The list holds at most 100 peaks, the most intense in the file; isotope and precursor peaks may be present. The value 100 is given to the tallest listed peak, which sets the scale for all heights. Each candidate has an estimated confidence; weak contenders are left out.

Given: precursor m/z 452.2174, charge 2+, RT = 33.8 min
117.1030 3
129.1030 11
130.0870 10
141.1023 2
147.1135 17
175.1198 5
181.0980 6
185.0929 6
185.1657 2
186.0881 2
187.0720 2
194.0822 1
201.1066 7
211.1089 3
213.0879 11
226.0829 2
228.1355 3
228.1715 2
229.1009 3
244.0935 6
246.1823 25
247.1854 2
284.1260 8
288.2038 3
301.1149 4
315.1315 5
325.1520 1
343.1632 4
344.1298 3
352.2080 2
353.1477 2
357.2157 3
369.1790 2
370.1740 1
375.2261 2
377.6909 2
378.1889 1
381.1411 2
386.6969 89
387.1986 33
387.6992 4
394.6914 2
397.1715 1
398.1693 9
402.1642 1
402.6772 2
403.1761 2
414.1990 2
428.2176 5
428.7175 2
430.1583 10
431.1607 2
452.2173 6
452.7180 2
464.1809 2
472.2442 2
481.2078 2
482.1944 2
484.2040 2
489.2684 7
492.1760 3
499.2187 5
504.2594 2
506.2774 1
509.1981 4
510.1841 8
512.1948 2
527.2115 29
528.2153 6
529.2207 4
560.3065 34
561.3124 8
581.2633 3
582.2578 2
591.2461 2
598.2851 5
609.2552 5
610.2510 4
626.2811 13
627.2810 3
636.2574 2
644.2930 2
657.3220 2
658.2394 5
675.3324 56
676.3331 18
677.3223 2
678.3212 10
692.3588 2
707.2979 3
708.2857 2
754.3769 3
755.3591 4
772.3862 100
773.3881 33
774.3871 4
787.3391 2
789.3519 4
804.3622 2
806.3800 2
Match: MPDANEVK
Match confidence: 0.99
Modified residues: none | Monoisotopic mass: 902.4168 Da | Intensity explained: 81% | Cleavages seen: 7 of 7 | Protein's organism: Homo sapiens
Assignments:
y7	772.3862
y7^2	386.6969
y6	675.3324
y5	560.3065
y7^2 M+1	387.1986
y7 M+1	773.3881
int PDANE	527.2115
y2	246.1823
y6 M+1	676.3331
y1	147.1135
int PDANEV	626.2811
y1-H2O	129.1030
int PD	213.0879
y1-NH3	130.0870
int DANE	430.1583
int PDAN	398.1693
y5 M+1	561.3124
int PDA	284.1260
a2	201.1066
y4	489.2684
precursor^2	452.2173
int PDANE M+1	528.2153
int NE	244.0935
int PD-CO	185.0929
int ANE	315.1315
int PDANE M+2	529.2207
y7-NH3	755.3591
y7 M+2	774.3871
int NEV	343.1632
int DAN	301.1149
y7^2 M+2	387.6992
y3-H2O	357.2157
b2	229.1009
int PDANEV M+1	627.2810
b3	344.1298
y7-H2O	754.3769
int ANEV	414.1990
y3	375.2261
y7-H2O^2	377.6909
y2-H2O	228.1715
int AN	186.0881
precursor^2 M+1	452.7180
y4-NH3	472.2442
y2 M+1	247.1854
int DA	187.0720
int DANE M+1	431.1607
y6-H2O	657.3220
int NE-H2O	226.0829
y7-H2O^2 M+1	378.1889
int NEV-H2O	325.1520

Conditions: Sample origin: Homo sapiens. Fragmentation was done with HCD.